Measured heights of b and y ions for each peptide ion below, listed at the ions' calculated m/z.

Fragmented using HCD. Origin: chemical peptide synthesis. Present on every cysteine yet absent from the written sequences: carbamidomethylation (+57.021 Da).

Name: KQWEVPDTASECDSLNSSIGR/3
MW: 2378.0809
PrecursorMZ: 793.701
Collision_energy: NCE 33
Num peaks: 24
175.119 60 y1
222.124 8 b3²⁺
232.140 49 y2
257.161 13 b2
345.224 19 y3
432.257 32 y4
443.240 10 b3
492.743 5 b8²⁺
519.289 51 y5
554.756 4 y10²⁺
572.283 15 b4
633.331 99 y6
671.351 100 b5
746.416 40 y7
833.448 70 y8
854.876 10 y16²⁺
883.431 17 b7
948.474 56 y9
984.479 13 b8
1055.516 13 b9
1108.505 48 y10
1237.548 12 y11
1271.590 7 b11
1324.580 13 y12

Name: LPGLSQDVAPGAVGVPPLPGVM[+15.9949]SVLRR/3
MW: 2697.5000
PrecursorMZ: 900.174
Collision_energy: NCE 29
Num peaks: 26
175.119 13 y1
211.144 14 b2
268.166 38 b3
381.250 17 b4
468.282 7 b5
515.795 16 y9²⁺
596.340 5 b6
669.390 73 y12²⁺
711.367 12 b7
718.924 4 y13²⁺
747.435 8 y14²⁺
796.969 6 y15²⁺
810.436 13 b8
860.998 6 y17²⁺
881.473 26 b9
909.525 100 y18²⁺
945.043 49 y19²⁺
994.577 29 y20²⁺
1052.091 23 y21²⁺
1106.584 8 b12
1116.120 17 y22²⁺
1159.636 41 y23²⁺
1216.178 7 y24²⁺
1244.689 27 y25²⁺
1337.772 6 y12
1361.742 11 b15

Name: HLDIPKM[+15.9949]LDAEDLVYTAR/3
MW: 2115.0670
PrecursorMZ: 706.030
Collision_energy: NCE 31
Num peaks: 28
175.119 21 y1
246.156 8 y2
251.150 99 b2
347.204 17 y3
366.177 51 b3
426.226 13 b7²⁺
479.261 100 b4
482.768 14 b8²⁺
510.267 80 y4
540.281 17 b9²⁺
576.314 15 b5
609.336 66 y5
640.321 4 b11²⁺
697.835 28 b12²⁺
704.409 30 b6
722.420 59 y6
754.377 8 b13²⁺
770.887 6 y13²⁺
819.414 51 y14²⁺
837.446 68 y7
875.956 8 y15²⁺
933.469 13 y16²⁺
966.489 62 y8
990.011 10 y17²⁺
1037.526 75 y9
1152.553 55 y10
1265.637 44 y11
1412.673 8 y12

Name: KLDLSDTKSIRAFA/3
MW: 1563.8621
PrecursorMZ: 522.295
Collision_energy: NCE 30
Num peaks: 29
237.123 3 y2
242.186 4 b2
308.160 1 y3
332.692 1 y6²⁺
357.213 6 b3
396.740 14 y7²⁺
447.264 99 y8²⁺
451.253 1 b8²⁺
464.262 7 y4
470.297 4 b4
494.769 2 b9²⁺
504.777 2 y9²⁺
548.293 11 y10²⁺
551.311 1 b10²⁺
557.329 2 b5
577.346 15 y5
604.835 19 y11²⁺
629.362 1 b11²⁺
662.349 55 y12²⁺
664.378 100 y6
672.356 51 b6
718.891 59 y13²⁺
738.414 3 b13²⁺
773.404 7 b7
792.473 8 y7
893.520 4 y8
901.499 1 b8
1008.547 2 y9
1095.579 3 y10

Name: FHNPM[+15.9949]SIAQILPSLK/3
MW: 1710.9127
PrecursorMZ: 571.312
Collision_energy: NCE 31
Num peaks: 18
147.113 17 y1
222.644 5 y4²⁺
260.197 13 y2
285.135 18 b2
347.229 8 y3
365.652 16 b6²⁺
399.178 43 b3
444.282 100 y4
557.366 41 y5
578.284 6 b10²⁺
643.266 17 b5
670.450 35 y6
730.298 22 b6
798.508 28 y7
843.382 8 b7
869.545 49 y8
914.419 9 b8
1042.477 13 b9

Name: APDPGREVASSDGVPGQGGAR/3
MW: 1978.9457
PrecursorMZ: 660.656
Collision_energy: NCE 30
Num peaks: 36
169.097 3 b2
175.119 1 y1
244.632 1 y5²⁺
284.124 6 b3
303.178 1 y3
321.670 47 y7²⁺
360.199 4 y4
371.204 1 y8²⁺
411.709 2 b8²⁺
447.227 1 b9²⁺
488.258 3 y5
490.743 1 b10²⁺
534.259 1 b11²⁺
545.279 10 y6
591.773 4 b12²⁺
594.299 1 b6
620.284 18 b13²⁺
642.332 100 y7
669.818 2 b14²⁺
723.342 1 b7
741.400 1 y8
798.422 5 y9
800.395 1 y17²⁺
822.410 4 b8
848.922 13 y18²⁺
893.448 3 b9
906.435 3 y19²⁺
913.449 2 y10
980.480 2 b10
1000.481 1 y11
1067.512 1 b11
1087.513 1 y12
1158.550 1 y13
1182.539 1 b12
1239.560 10 b13
1338.628 9 b14

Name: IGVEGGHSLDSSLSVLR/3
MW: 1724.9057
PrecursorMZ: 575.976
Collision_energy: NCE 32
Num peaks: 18
171.113 26 b2
175.119 20 y1
270.181 6 b3
288.203 8 y2
474.303 29 y4
587.388 10 y5
607.330 14 y11²⁺
664.352 30 y13²⁺
674.420 8 y6
719.862 39 b15²⁺
728.873 30 y14²⁺
761.452 15 y7
776.404 8 b16²⁺
778.407 17 y15²⁺
806.918 100 y16²⁺
876.479 14 y8
989.563 13 y9
1076.595 20 y10

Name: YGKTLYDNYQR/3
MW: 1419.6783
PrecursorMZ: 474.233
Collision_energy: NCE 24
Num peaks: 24
175.119 21 y1
221.092 9 b2
233.624 12 y3²⁺
290.646 10 y4²⁺
303.178 53 y2
348.159 7 y5²⁺
349.187 3 b3
363.695 10 b6²⁺
421.208 30 b7²⁺
429.691 15 y6²⁺
450.235 12 b4
466.241 98 y3
478.230 4 b8²⁺
563.319 42 b5
580.284 92 y4
600.804 18 y9²⁺
629.315 98 y10²⁺
695.311 100 y5
726.382 22 b6
841.409 28 b7
858.374 18 y6
955.452 11 b8
971.458 8 y7
1072.506 9 y8

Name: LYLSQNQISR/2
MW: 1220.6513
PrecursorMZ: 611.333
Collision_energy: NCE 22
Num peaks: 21
175.119 6 y1
262.151 20 y2
277.155 100 b2
373.201 3 y6²⁺
375.235 11 y3
390.239 31 b3
416.717 4 y7²⁺
473.259 63 y8²⁺
477.271 8 b4
503.294 7 y4
554.791 21 y9²⁺
605.329 5 b5
617.337 24 y5
719.372 3 b6
745.395 22 y6
832.427 95 y7
847.431 4 b7
945.511 87 y8
960.515 6 b8
1047.547 2 b9
1108.575 4 y9

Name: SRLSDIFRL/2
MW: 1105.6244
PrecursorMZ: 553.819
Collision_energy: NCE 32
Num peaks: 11
132.102 7 y1
244.140 15 b2
435.271 21 y3
488.272 29 b8²⁺
548.355 56 y4
559.283 100 b5
663.382 9 y5
672.367 27 b6
750.414 40 y6
819.436 22 b7
863.499 40 y7

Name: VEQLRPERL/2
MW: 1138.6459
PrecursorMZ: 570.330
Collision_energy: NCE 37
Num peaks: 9
132.102 5 y1
229.118 13 b2
288.203 8 y2
357.177 11 b3
456.275 13 y7²⁺
504.783 5 b8²⁺
514.298 100 y4
626.362 7 b5
852.457 14 b7

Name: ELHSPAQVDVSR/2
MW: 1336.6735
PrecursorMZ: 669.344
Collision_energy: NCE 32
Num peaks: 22
175.119 5 y1
243.134 1 b2
262.151 2 y2
352.190 1 y6²⁺
361.219 16 y3
380.193 35 b3
436.235 2 y8²⁺
467.225 14 b4
476.246 4 y4
479.751 2 y9²⁺
548.281 20 y10²⁺
575.315 4 y5
604.823 2 y11²⁺
635.315 1 b6
703.373 4 y6
763.373 1 b7
774.410 6 y7
871.463 100 y8
958.495 54 y9
977.469 1 b9
1076.537 1 b10
1095.554 6 y10

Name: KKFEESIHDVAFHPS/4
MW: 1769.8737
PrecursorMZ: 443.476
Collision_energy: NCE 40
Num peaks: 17
106.050 5 y1
129.102 39 b2²⁺
203.103 100 y2
257.197 5 b2
340.162 9 y3
487.230 3 y4
500.267 4 b8²⁺
533.308 2 b4
557.780 20 b9²⁺
558.267 19 y5
607.314 3 b10²⁺
642.833 2 b11²⁺
657.336 4 y6
716.367 2 b12²⁺
749.383 4 b6
772.362 3 y7
862.467 4 b7